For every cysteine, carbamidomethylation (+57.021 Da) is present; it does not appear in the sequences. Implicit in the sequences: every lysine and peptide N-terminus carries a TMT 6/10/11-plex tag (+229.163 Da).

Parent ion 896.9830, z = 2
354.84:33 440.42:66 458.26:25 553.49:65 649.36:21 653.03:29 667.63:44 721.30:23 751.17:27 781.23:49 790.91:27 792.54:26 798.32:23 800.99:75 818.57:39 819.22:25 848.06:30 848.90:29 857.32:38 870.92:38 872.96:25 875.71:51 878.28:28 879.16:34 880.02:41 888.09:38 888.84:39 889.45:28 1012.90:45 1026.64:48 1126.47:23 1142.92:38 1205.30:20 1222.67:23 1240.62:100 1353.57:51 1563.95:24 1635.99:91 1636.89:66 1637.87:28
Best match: PLLNTMIQSNYNR (prob. 80%); or something unlisted (prob. 20%)
Observed mass: 1791.951 Da
Labelled peaks: 440.42 b2+ | 553.49 b3+ | 649.36 b4-H2O+ | 667.63 b4+ | 781.23 y6+ | 888.09 p-H2O++ | 1012.90 b7+ | 1126.47 y9+ | 1222.67 y10-H2O+ | 1240.62 y10+ | 1353.57 y11+

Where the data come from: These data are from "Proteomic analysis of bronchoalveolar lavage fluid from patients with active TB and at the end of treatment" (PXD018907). The sample was taken from Homo sapiens. Experimental condition: material: bronchoalveolar lavage fluid supernatant; mixed groups: active TB pretreatment and end of treatment in one TMT set; extract: albumin and IgG depleted, C18 StageTip fractionated peptides; fraction: fraction 10. The proteins were cleaved with trypsin. The instrument in this experiment was Orbitrap Fusion Lumos; ions were fragmented by CID. Low-resolution MS/MS; allow 0.5 m/z on fragment masses.